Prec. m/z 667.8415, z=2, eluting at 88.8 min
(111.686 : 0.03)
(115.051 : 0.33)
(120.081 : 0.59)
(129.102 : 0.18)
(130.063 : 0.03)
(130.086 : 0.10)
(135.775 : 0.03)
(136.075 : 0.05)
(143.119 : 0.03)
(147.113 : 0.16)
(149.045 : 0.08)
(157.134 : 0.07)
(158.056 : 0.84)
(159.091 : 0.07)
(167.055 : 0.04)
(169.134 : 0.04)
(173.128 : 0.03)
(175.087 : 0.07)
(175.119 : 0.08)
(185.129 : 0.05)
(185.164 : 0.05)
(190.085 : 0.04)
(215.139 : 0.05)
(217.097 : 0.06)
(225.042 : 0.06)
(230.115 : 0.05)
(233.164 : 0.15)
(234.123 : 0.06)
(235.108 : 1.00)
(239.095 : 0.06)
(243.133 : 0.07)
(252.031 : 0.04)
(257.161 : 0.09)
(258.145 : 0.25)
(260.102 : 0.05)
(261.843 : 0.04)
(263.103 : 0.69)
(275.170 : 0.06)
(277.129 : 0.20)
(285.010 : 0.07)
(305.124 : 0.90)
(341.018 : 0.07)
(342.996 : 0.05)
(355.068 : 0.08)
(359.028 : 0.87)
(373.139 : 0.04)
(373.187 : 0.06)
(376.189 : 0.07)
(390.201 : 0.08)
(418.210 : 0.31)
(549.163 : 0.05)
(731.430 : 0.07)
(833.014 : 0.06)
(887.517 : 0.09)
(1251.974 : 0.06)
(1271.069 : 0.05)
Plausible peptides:
#1 [Carbamyl]-NFIVWLEDQK (90%)
Mods: carbamylation on the N-terminus
Elemental formula: C62H91N15O18
Matched intensity: 45%
Cleavages seen: 6 of 9
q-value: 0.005
Source protein: RNA transcription, translation and transport factor protein (RTRAF, Q9Y224)
Protein positions: 27-36
Precursor neutral mass: 1333.668 Da
Fragment ions: 147.11 (y1), 275.17 (y2), 390.20 (y3), 158.06 (b1), 305.12 (b2), 418.21 (b3), 129.10 (y1-H2O), 130.09 (y1-NH3), 257.16 (y2-H2O), 258.15 (y2-NH3), 130.06 (a1), 277.13 (a2), 215.14 (internal LE-CO), 243.13 (internal LE), 120.08 (imm. F), 159.09 (imm. W)

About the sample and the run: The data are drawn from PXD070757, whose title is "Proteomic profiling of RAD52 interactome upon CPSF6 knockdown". The sample was sourced from Homo sapiens. The sample: strain: HEK293T; material: cells; treatment: RAD52-FLAG bait; extract: anti-FLAG immunoprecipitation. Enzyme used for proteolysis: trypsin. Mass spectrometer: Q Exactive. Fragmentation method: HCD.